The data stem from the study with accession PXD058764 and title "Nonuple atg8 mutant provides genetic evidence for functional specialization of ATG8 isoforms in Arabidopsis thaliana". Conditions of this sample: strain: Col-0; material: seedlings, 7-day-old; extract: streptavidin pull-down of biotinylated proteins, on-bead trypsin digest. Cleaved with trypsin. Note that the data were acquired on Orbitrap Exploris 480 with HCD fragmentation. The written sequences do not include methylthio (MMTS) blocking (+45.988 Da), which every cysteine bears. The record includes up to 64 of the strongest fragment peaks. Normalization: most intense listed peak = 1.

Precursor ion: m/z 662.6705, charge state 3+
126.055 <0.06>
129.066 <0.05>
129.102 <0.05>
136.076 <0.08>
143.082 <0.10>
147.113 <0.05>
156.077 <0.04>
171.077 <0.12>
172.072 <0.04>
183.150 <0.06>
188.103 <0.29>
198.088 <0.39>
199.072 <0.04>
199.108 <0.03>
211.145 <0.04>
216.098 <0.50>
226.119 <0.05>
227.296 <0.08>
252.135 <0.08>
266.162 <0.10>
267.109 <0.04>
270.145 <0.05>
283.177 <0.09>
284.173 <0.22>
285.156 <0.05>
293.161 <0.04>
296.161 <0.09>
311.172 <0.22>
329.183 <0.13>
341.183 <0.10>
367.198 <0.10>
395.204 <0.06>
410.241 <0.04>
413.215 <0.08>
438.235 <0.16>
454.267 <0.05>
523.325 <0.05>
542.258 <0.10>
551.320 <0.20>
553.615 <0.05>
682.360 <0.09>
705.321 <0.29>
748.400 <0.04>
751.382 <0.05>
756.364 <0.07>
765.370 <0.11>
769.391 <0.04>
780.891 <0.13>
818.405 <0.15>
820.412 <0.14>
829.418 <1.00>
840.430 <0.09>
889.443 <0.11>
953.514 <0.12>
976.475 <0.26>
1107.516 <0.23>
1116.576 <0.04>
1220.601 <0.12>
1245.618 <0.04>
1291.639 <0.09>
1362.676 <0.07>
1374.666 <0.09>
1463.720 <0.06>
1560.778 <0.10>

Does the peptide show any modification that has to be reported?
No modification to report.

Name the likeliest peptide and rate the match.
  NTLPPTAALMSAIYEEHK | 99%

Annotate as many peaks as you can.
y1 +K = 147.11, y2 +H = 284.17, y3 +E = 413.22, y4 +E = 542.26, y5 +Y = 705.32, y6 +I = 818.41, y7 +A = 889.44, y8 +S = 976.48, y9 +M = 1107.52, y10 +L = 1220.60, y11 +A = 1291.64, y12 +A = 1362.68, y13 +T = 1463.72, y14 +P = 1560.78, y14^2 = 780.89, y15^2 +P = 829.42, b2 +NT = 216.10, b3 +L = 329.18, y1-18 = 129.10, y2-18 = 266.16, y3-18 = 395.20, y15-18^2 = 820.41, b2-18 = 198.09, b2-17 = 199.07, b3-18 = 311.17, b8-18 = 748.40, a2 = 188.10, int AA = 143.08, int LP-28 = 183.15, int PT = 199.11, int LP = 211.15, int PTA-18 = 252.14, int EH = 267.11, int PTA = 270.15, int PPT = 296.16, int PTAA = 341.18, int PPTA = 367.20, int PPTAA = 438.24, int PTAAL = 454.27, int PPTAAL = 551.32, imm Y = 136.08

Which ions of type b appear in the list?
b2 and b3.

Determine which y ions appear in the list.
y1, y2, y3, y4, y5, y6, y7, y8, y9, y10, y11, y12, y13, y14 and y15.

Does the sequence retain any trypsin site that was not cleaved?
Missed cleavages: none.